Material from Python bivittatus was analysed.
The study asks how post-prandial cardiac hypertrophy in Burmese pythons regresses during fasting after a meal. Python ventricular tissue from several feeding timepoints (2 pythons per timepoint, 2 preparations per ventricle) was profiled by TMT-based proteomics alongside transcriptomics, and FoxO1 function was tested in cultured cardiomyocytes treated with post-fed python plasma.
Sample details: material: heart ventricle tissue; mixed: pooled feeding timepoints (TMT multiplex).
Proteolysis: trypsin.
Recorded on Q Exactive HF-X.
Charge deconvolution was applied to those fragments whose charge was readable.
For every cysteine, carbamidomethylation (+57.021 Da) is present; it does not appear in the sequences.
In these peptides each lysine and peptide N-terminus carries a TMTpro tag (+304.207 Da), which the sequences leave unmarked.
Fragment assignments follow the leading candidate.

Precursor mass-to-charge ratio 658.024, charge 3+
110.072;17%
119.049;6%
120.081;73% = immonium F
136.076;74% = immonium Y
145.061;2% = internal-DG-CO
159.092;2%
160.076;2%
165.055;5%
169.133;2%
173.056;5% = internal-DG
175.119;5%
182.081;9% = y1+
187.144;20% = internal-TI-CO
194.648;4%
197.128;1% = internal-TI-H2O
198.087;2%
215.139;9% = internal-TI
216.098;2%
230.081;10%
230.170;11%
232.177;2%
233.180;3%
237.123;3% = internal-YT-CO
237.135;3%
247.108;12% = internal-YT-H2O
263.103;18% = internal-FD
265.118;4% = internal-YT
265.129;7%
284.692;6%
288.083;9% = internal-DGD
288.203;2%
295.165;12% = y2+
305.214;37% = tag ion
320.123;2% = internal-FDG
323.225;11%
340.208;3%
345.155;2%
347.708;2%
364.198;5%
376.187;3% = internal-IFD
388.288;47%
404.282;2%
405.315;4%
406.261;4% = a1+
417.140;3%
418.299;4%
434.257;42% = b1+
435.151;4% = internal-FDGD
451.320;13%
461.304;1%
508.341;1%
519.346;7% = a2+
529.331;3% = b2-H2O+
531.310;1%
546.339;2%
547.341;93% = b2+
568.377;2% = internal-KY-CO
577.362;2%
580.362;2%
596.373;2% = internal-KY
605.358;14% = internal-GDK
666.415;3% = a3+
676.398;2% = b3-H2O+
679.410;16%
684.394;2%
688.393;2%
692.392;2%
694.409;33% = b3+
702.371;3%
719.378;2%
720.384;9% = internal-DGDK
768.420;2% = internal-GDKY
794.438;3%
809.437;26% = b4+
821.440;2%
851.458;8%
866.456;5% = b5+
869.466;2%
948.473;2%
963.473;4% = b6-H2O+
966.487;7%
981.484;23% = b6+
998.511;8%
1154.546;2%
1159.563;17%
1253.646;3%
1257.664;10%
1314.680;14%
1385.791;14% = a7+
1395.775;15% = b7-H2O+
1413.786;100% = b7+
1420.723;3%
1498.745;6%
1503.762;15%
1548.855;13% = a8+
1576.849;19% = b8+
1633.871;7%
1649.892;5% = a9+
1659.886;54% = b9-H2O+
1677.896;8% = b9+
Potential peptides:
1) EIFDGDKYTIY [confident]
Elemental formula: C80[13C]14H140N14[15N]4O27
Calculated mass: 1971.0486 Da
Explained intensity: 71%
Bond coverage: 10 of 10
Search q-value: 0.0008
Species: Python bivittatus
Precursor neutral mass: 1971.050 Da
Cleavage: one end was not made by the enzyme
Order taken from the database: none